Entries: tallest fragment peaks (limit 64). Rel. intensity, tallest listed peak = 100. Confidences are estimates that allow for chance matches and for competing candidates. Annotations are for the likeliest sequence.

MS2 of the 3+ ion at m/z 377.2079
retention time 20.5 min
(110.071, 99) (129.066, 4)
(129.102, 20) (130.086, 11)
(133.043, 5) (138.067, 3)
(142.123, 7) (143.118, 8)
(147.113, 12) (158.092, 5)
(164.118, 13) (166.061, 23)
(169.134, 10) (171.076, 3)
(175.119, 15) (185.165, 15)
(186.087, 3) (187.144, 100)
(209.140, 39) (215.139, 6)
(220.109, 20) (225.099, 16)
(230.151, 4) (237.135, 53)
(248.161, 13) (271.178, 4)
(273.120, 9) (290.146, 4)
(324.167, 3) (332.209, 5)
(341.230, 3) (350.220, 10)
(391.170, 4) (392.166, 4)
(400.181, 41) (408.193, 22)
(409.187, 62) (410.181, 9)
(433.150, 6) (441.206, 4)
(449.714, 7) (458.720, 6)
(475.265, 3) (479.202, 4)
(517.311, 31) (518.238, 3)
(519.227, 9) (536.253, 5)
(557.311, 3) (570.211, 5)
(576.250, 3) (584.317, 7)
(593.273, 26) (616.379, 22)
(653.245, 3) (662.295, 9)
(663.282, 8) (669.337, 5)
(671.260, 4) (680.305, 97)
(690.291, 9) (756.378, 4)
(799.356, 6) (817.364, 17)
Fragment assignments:
  158.092 y1-NH3
  175.119 y1
  341.230 b3
  475.265 y4
  584.317 b5
Assignment: RLAQDAQTAR
Certainty: 90%
Chemical formula: C45H80N18O16
Monoisotopic mass: 1128.6000 Da
Error: +1.7 ppm
Bonds covered: 4 of 9
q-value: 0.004
Organism: Mycobacterium tuberculosis
Stretches of unproven order: R1-A3, Q4-D5, Q7-A9
Likely co-fragmented peptide: TLVHSGQC[Carbamidomethyl]TK (3+, m/z 377.53): y1 147.113, b2 215.139, y2 248.161, y3 408.193, y4 536.253, y5 593.273, y6 680.305, y7 817.364

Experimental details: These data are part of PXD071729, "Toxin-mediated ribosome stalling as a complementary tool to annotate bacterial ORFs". Organism: Mycobacterium tuberculosis H37Rv. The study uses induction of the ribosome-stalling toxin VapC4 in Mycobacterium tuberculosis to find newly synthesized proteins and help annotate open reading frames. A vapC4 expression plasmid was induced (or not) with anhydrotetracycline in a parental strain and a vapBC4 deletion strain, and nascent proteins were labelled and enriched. The peptides result from digestion with trypsin. The measurements were made on Orbitrap Eclipse.